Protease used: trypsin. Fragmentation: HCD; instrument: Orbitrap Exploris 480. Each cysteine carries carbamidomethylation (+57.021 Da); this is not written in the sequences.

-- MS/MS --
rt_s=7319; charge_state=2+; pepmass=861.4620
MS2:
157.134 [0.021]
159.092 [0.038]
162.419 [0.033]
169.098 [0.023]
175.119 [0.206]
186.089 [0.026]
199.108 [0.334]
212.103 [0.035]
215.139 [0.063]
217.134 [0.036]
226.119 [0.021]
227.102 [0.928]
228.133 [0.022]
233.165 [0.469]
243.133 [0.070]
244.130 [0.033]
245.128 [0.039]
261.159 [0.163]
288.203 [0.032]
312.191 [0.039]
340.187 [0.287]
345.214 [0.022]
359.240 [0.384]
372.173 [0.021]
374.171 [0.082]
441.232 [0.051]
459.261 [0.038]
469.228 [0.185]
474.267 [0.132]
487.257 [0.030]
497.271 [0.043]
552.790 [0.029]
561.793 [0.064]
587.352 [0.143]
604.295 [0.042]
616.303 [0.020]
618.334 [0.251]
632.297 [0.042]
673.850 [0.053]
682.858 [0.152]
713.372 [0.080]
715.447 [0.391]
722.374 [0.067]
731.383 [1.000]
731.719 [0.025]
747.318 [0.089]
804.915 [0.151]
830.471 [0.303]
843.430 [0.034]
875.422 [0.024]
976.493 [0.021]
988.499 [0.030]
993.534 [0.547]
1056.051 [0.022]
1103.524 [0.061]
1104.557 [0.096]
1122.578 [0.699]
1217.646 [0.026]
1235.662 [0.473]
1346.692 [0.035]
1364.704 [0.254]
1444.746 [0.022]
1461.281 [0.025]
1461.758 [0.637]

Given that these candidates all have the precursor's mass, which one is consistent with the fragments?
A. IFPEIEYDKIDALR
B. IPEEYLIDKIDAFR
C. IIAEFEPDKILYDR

A, sequence IFPEIEYDKIDALR.

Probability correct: 99%
Ions assigned:
175.119: y1
199.108: int PE-CO
215.139: int EI-CO
217.134: int FP-CO
227.102: int PE
233.165: a2
243.133: int EI
244.130: int DK
245.128: int FP
261.159: b2
288.203: y2
340.187: int PEI
359.240: y3
372.173: int EIE
374.171: int FPE
459.261: a4
469.228: int PEIE
474.267: y4
487.257: b4
497.271: y8++
552.790: y9-H2O++
561.793: y9++
587.352: y5
618.334: y10++
632.297: int PEIEY
673.850: y11-H2O++
682.858: y11++
715.447: y6
722.374: y12-H2O++
731.383: y12++
747.318: int PEIEYD
804.915: y13++
830.471: y7
993.534: y8
1122.578: y9
1217.646: y10-H2O
1235.662: y10
1346.692: y11-H2O
1364.704: y11
1461.758: y12